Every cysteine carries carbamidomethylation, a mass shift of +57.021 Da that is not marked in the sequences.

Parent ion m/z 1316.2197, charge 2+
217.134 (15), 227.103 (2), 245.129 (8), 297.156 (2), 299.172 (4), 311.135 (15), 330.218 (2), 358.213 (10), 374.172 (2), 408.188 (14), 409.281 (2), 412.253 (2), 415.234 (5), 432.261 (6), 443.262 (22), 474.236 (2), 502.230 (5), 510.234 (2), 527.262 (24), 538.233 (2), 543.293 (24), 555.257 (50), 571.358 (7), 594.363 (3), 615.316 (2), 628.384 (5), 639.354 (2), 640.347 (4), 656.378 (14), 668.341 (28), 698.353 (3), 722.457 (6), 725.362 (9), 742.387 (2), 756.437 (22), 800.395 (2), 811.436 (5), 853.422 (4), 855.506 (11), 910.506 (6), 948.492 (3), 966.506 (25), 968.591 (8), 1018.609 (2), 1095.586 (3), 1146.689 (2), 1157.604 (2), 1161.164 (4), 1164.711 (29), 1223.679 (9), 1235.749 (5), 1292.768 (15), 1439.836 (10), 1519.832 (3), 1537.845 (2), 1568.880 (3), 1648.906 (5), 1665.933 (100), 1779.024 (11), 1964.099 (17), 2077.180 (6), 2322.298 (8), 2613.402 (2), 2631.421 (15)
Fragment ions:
m/z 443.262: y4
m/z 571.358: y5
m/z 756.437: y7
m/z 855.506: y8
m/z 968.591: y9
m/z 1164.711: y11
m/z 1235.749: y12
m/z 1292.768: y13
m/z 1439.836: y14
m/z 1568.880: y15
m/z 1665.933: y16
m/z 1779.024: y17
m/z 1964.099: y19
m/z 2077.180: y20
m/z 1161.164: y22²⁺
m/z 311.135: b3
m/z 408.188: b4
m/z 555.257: b5
m/z 668.341: b6
m/z 725.362: b7
m/z 853.422: b8
m/z 966.506: b9
m/z 1648.906: y16-NH3
m/z 538.233: b5-NH3
m/z 948.492: b9-H2O
m/z 527.262: a5
m/z 640.347: a6
m/z 2631.421: prec
m/z 217.134: int(PF-CO)
m/z 227.103: int(PE)
m/z 245.129: int(PF)
m/z 297.156: int(AQP)
m/z 299.172: int(LGQ)
m/z 358.213: int(PFL)
m/z 374.172: int(PEF)
m/z 409.281: int(PVIV)
m/z 412.253: int(LGQL)
m/z 415.234: int(PFLG)
m/z 502.230: int(PEFGA)
m/z 543.293: int(PFLGQ)
m/z 594.363: int(PVIVGQ)
m/z 656.378: int(PFLGQL)
Putative peptide: (pyro)-QAQPFLGQLPEFGAPVIVGQKPAQK (0.99)
Matched intensity: 88%
Backbone bonds with an ion: 17 of 24
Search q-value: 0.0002
Source protein: Biotin carboxylase (SMACR_09567, A0A8S8ZG96)
Neutral mass: 2630.425 Da

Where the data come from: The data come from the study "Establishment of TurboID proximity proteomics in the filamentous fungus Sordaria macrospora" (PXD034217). Sample species: Sordaria macrospora. Sample details: material: mycelium; medium: Sordaria Westergaard's medium with 50 nM biotin and 40 mg/L arginine; time: 4 days growth; treatment: biotin boost 10 µM, 30 min; extract: biotin affinity purification (Strep-Tactin). The sample was digested using trypsin. MS/MS acquired on Q Exactive HF. Multiply charged fragments may be listed at their singly charged m/z, since the data were charge-deconvoluted.